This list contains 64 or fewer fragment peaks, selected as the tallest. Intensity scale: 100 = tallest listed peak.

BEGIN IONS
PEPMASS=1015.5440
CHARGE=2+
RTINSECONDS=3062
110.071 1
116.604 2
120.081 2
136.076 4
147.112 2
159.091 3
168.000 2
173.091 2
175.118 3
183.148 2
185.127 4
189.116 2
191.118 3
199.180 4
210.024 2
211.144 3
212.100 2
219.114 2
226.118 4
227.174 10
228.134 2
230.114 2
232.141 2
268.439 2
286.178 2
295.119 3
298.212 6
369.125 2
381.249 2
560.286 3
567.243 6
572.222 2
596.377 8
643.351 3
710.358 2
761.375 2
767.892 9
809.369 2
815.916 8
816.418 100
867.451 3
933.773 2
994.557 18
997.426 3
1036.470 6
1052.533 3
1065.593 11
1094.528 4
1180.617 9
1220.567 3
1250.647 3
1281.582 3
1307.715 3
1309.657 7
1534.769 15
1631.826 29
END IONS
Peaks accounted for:
internal AT 173.091
y1+ 185.127
a2+ 199.180
internal PQ 226.118
b2+ 227.174
internal NI 228.134
internal LAT 286.178
b3+ 298.212
b4-H2O+ 381.249
internal PPQED 567.243
y5+ 596.377
y13-H2O++ 710.358
y14++ 767.892
y15++ 816.418
y9+ 994.557
y10+ 1065.593
y11+ 1180.617
y12+ 1309.657
y14+ 1534.769
y15+ 1631.826
Matches: {"ILATPPQEDAPSVDIANIR[+10.0083]": 0.99}
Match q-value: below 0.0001
From protein: Transketolase (TKT, P29401)
Residues: 284-302
Protein's organism: Homo sapiens
Order not fixed by the main ion series: P6-Q7, P11-D14, I15-I18

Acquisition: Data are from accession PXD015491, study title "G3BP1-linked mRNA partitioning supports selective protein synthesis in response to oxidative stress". Sample species: Homo sapiens. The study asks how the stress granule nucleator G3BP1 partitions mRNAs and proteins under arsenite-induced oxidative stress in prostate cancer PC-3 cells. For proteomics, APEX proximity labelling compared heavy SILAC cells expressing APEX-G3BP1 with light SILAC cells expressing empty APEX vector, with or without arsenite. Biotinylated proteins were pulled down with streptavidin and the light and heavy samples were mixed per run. Experimental condition: strain: PC-3; material: cells; extract: streptavidin pull-down of APEX-biotinylated proteins; silac mix: light empty-vector APEX control and heavy APEX-G3BP1. Proteolysis: trypsin. Acquisition details: instrument Orbitrap Fusion Lumos, fragmentation HCD.